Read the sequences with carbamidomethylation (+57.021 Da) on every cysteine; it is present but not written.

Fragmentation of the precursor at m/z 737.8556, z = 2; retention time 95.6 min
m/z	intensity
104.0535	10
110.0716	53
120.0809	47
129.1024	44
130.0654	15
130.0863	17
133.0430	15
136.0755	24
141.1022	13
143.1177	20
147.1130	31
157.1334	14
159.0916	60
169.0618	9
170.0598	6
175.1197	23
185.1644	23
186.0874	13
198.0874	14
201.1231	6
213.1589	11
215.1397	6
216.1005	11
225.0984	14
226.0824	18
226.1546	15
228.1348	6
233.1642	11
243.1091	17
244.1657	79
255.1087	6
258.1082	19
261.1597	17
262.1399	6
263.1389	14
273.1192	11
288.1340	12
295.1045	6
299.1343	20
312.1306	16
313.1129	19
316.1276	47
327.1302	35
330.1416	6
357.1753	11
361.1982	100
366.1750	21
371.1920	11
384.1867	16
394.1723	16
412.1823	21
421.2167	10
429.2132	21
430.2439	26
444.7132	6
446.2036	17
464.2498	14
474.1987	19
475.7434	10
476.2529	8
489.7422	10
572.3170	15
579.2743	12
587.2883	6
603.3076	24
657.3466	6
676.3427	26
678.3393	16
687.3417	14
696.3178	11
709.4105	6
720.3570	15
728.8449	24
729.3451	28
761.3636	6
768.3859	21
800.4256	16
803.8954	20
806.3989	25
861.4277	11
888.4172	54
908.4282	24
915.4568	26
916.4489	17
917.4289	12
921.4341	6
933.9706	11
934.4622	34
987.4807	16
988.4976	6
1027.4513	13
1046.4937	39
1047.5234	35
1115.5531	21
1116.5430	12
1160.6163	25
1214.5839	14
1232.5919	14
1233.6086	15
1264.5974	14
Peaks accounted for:
147.1130: y1+
244.1657: y2+
430.2439: y3+
572.3170: y5+
687.3417: y6+
800.4256: y7+
915.4568: y8+
1046.4937: y9+
1232.5919: y11+
243.1091: b2+
330.1416: b3+
429.2132: b4+
129.1024: y1-H2O+
130.0863: y1-NH3+
226.1546: y2-H2O+
1214.5839: y11-H2O+
225.0984: b2-H2O+
226.0824: b2-NH3+
312.1306: b3-H2O+
313.1129: b3-NH3+
412.1823: b4-NH3+
1027.4513: b10-H2O+
728.8449: p-H2O++
729.3451: p-NH3++
258.1082: internal-DAA
371.1920: internal-IDAA
104.0535: Imm-M
159.0916: Imm-W
ID: QNSVMDIDAAWPK
Confidence in the match: 0.99
Modifications: none
Mass error: +3.0 ppm
Intensity explained: 34%
Backbone bonds with an ion: 10 of 12
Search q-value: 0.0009
From protein: Uncharacterized protein (NEMVEDRAFT_v1g247512, A7SUN8)
Protein positions: 194-206
Protein's organism: Nematostella vectensis
Measured neutral mass: 1473.697 Da
Cleavage: one end was not made by the enzyme
Order not shown by the fragments: Q1-N2

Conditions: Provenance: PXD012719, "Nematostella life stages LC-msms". The sample comes from Nematostella vectensis. Cleaved with trypsin. Acquired on Q Exactive with HCD.